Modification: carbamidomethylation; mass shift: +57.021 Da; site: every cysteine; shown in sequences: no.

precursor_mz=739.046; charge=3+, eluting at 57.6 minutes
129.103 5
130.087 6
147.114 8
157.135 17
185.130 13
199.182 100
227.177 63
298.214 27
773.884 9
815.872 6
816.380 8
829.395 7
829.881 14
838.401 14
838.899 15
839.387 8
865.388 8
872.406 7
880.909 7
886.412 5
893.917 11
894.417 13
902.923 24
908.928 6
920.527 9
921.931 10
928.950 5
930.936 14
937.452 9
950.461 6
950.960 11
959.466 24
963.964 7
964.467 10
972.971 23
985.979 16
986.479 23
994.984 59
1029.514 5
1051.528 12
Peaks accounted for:
m/z 147.114: y1 +K
m/z 920.527: y8
m/z 773.884: y14++
m/z 838.401: y15++ +E
m/z 902.923: y16++ +E
m/z 959.466: y17++ +L
m/z 994.984: y18++ +A
m/z 1051.528: y19++ +L
m/z 227.177: b2 +LL
m/z 298.214: b3 +A
m/z 129.103: y1-H2O
m/z 130.087: y1-NH3
m/z 829.395: y15-H2O++
m/z 829.881: y15-NH3++
m/z 893.917: y16-H2O++
m/z 894.417: y16-NH3++
m/z 950.461: y17-H2O++
m/z 950.960: y17-NH3++
m/z 985.979: y18-H2O++
m/z 986.479: y18-NH3++
m/z 199.182: a2
m/z 157.135: internal-LA-CO
m/z 185.130: internal-LA
m/z 838.899: y15++ isotope
Peptide call: LLALEEATLSTDLQQGYALK and a potassium ion in place of a proton (+37.956 Da), position not fixed by the fragments
Reliability: 40%
Also possible: none

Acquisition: Peptides were produced with trypsin as the protease. For these measurements the instrument was Orbitrap Exploris 480 and fragmentation was done by HCD.